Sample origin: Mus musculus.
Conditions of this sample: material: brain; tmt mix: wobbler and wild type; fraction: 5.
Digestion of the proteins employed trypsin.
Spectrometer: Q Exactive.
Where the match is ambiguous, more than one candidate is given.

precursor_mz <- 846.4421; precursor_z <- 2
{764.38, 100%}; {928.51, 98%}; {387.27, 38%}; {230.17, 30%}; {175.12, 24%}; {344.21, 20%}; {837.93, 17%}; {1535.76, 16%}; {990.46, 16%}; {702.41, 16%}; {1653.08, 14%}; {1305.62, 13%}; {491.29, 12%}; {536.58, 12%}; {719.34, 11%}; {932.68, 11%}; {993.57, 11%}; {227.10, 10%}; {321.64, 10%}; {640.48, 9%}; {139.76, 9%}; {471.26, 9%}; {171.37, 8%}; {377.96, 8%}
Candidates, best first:
- (tmt)-NFGTDPEVTDLVR (prob. 0.99)
Calculated monoisotopic mass: 1690.8729 Da
Precursor error: -1.9 ppm
Share of listed intensity explained: 75%
Bonds covered: 6 of 12
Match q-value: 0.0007
Species: Mus musculus
Measured neutral mass: 1690.870 Da
Peak labels:
{764.38, 100%} "b5"; {928.51, 98%} "y8"; {387.27, 38%} "y3"; {230.17, 30%} "whole tag"; {175.12, 24%} "y1"; {344.21, 20%} "b1"; {837.93, 17%} "prec-NH3²⁺"; {1535.76, 16%} "none"; {990.46, 16%} "b7"; {702.41, 16%} "y6"; {1653.08, 14%} "none"; {1305.62, 13%} "b10"; {491.29, 12%} "b2"; {536.58, 12%} "none"; {719.34, 11%} "none"; {932.68, 11%} "none"; {993.57, 11%} "none"; {227.10, 10%} "int. PE"; {321.64, 10%} "none"; {640.48, 9%} "none"; {139.76, 9%} "none"; {471.26, 9%} "none"; {171.37, 8%} "none"; {377.96, 8%} "none"